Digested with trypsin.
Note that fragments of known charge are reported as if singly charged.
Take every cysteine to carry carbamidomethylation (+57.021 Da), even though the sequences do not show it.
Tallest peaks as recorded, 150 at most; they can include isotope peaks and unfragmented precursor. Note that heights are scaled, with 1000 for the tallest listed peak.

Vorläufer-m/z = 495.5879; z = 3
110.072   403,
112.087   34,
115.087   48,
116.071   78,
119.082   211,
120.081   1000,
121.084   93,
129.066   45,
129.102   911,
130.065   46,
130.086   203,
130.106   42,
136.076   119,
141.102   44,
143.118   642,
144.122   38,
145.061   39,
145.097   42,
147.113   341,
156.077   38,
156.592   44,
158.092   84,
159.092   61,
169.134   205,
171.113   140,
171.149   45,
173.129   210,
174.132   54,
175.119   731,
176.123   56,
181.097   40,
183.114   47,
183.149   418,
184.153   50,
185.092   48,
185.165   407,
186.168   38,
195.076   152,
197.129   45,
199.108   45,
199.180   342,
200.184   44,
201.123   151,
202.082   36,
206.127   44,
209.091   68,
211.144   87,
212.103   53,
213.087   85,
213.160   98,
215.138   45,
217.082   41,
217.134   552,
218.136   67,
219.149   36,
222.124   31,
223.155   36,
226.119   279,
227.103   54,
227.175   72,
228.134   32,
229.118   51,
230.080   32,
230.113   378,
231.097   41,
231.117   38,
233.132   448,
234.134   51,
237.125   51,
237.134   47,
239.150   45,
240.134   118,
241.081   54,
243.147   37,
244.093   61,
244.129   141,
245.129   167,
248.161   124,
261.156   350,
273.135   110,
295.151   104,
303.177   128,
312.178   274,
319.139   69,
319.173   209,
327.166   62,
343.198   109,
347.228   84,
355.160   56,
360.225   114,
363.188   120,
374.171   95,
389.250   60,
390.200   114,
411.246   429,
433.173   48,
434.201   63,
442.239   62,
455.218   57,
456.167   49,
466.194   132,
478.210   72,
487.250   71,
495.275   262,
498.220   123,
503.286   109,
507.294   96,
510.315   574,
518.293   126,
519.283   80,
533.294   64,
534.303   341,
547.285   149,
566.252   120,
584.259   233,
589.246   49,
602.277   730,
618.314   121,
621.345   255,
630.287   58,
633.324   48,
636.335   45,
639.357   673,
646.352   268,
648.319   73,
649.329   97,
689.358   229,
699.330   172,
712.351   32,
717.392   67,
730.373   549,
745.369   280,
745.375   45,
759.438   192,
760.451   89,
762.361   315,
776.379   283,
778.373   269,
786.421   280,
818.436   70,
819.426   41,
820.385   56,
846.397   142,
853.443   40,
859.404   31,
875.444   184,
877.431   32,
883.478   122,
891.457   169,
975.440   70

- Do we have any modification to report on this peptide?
  No, there is none to report.

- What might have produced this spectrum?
  KQETDPFEVVHR
Conf.: 99%

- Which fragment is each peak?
  110.07,imm(H)
112.09,imm(R-NH3)
120.08,b2-H2O²⁺
156.59,y2²⁺
158.09,y1-NH3
175.12,y1
176.12,y1 iso1
185.09,b3-NH3²⁺
206.13,y3²⁺
239.15,b2-H2O
240.13,b2-NH3
244.13,b4²⁺
295.15,y2-NH3
312.18,y2
374.17,int PFE
411.25,y3
442.24,y7²⁺
487.25,b4
510.32,y4
602.28,b5
621.35,y5-H2O
639.36,y5
699.33,b6
786.42,y6
846.40,b7
883.48,y7
975.44,b8

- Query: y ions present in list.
  y1, y2, y3, y4, y5, y6 and y7.